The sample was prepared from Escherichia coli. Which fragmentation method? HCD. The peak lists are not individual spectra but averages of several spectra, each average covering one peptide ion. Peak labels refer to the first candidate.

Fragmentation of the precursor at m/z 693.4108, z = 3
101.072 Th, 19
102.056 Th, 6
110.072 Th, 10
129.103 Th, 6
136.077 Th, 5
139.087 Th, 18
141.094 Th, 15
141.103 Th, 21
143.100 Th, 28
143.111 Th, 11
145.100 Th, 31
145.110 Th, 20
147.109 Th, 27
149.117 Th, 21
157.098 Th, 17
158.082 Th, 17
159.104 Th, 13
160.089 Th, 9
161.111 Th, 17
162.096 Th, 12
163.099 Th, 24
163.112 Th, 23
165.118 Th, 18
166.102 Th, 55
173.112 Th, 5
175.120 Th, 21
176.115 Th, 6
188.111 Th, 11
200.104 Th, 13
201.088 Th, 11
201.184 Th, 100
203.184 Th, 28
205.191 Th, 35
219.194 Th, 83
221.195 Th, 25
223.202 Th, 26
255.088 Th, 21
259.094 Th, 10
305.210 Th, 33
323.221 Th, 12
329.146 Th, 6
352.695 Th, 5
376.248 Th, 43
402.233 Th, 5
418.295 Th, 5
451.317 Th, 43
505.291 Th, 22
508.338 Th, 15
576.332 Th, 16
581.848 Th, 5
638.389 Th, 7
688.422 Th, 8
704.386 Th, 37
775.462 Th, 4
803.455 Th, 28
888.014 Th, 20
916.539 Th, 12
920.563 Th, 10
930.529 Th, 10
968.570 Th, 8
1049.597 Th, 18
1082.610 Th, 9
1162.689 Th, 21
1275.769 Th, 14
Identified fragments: 175.12 [y1 +R], 920.56 [y5], 1049.60 [y6 +E], 1162.69 [y7 +I], 581.85 [y7²⁺], 1275.77 [y8 +I], 638.39 [y8²⁺], 376.25 [b1 +[iTRAQ8plex]-A], 505.29 [b2 +E], 576.33 [b3 +A], 704.39 [b4 +Q], 803.46 [b5 +V], 916.54 [b6 +I], 775.46 [y4-NH3], 329.15 [int. EAQ], 101.07 [immonium Q], 102.06 [immonium E], 305.21 [tag ion]
Call: [iTRAQ8plex]-AEAQVIIEQANK[iTRAQ8plex]R
Estimated confidence: 99%
Alternatives: nothing close
PTMs: an iTRAQ 8-plex tag on the N-terminus and an iTRAQ 8-plex tag on K12
Molecular formula: C76[13C]14H156N26[15N]2O27
Matched intensity: 26%
Bonds covered: 9 of 12
From protein: ATP synthase subunit b (atpF, P0ABA0)
Species: Escherichia coli
Stretches of unproven order: Q9-K12